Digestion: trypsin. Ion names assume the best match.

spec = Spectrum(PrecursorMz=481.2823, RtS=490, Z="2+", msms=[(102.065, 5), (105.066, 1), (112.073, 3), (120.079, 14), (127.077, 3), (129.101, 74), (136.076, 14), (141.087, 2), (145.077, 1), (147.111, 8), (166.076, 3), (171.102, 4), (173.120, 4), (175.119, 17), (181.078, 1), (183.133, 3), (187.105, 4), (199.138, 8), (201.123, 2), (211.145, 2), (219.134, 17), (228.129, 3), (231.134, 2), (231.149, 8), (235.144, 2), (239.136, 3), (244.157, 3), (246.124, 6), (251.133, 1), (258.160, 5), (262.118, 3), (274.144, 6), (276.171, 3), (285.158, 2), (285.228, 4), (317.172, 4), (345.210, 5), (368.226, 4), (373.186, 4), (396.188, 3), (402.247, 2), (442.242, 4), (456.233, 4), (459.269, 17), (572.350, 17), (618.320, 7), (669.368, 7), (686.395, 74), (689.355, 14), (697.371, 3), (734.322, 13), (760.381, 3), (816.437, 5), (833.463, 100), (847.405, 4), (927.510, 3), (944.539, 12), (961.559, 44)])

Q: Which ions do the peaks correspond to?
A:
120.079	imm. F
175.119	y1
258.160	b2-H2O
262.118	int(FN)
276.171	b2
285.158	int(NAV)
373.186	b3-NH3
442.242	y4-NH3
459.269	y4
572.350	y5
669.368	y6-NH3
686.395	y6
816.437	y7-NH3
833.463	y7
961.559	precursor

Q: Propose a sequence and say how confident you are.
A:
  KFNINAVR - high, 99%

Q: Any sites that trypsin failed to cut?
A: 1 in total, after K1.

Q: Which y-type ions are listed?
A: y1, y4, y5, y6 and y7.